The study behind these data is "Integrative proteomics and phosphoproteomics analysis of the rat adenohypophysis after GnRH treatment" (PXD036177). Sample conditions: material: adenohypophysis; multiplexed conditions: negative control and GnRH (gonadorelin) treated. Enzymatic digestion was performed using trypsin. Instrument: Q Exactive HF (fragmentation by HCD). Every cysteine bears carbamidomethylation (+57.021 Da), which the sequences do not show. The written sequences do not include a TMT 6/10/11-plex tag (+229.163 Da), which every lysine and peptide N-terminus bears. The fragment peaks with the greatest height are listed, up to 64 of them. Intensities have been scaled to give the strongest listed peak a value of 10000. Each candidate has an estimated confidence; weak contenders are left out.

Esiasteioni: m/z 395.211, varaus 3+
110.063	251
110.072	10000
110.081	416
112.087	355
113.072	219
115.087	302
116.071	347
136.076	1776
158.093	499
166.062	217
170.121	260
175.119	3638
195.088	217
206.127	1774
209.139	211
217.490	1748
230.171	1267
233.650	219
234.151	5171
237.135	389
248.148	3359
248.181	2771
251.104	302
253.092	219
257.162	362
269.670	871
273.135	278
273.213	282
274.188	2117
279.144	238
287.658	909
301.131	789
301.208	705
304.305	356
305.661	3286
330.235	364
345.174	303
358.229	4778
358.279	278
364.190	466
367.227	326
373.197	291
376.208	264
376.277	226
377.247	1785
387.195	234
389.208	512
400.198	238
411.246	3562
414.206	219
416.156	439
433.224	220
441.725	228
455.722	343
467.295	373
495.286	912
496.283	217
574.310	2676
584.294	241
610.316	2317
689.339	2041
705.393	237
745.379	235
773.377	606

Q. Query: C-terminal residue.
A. R = arginine.

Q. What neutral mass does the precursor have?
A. 1182.611 Da, where the mass equals 3 times (m/z − 1.00728).

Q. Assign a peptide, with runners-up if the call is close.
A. AGHDYHVR [confident, 99%]

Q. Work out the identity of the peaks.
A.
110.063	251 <?>
110.072	10000 <H immonium>
110.081	416 <?>
112.087	355 <R-NH3 immonium>
113.072	219 <?>
115.087	302 <?>
116.071	347 <?>
136.076	1776 <Y immonium>
158.093	499 <y1-NH3>
166.062	217 <?>
170.121	260 <?>
175.119	3638 <y1>
195.088	217 <GH internal>
206.127	1774 <y3^2>
209.139	211 <HV-CO internal>
217.490	1748 <?>
230.171	1267 <tag ion>
233.650	219 <?>
234.151	5171 <?>
237.135	389 <HV internal>
248.148	3359 <b3^2>
248.181	2771 <?>
251.104	302 <?>
253.092	219 <HD internal>
257.162	362 <y2-NH3>
269.670	871 <?>
273.135	278 <YH-CO internal>
273.213	282 <a1>
274.188	2117 <y2>
279.144	238 <y4-NH3^2>
287.658	909 <y4^2>
301.131	789 <YH internal>
301.208	705 <b1>
304.305	356 <?>
305.661	3286 <b4^2>
330.235	364 <a2>
345.174	303 <y5^2>
358.229	4778 <b2>
358.279	278 <?>
364.190	466 <?>
367.227	326 <?>
373.197	291 <?>
376.208	264 <?>
376.277	226 <?>
377.247	1785 <?>
387.195	234 <b5^2>
389.208	512 <precursor-H2O^3>
400.198	238 <YHV internal>
411.246	3562 <y3>
414.206	219 <?>
416.156	439 <HDY internal>
433.224	220 <?>
441.725	228 <?>
455.722	343 <b6^2>
467.295	373 <a3>
495.286	912 <b3>
496.283	217 <?>
574.310	2676 <y4>
584.294	241 <?>
610.316	2317 <b4>
689.339	2041 <y5>
705.393	237 <?>
745.379	235 <a5>
773.377	606 <b5>

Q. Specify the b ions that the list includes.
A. b1, b2, b3, b4, b5 and b6.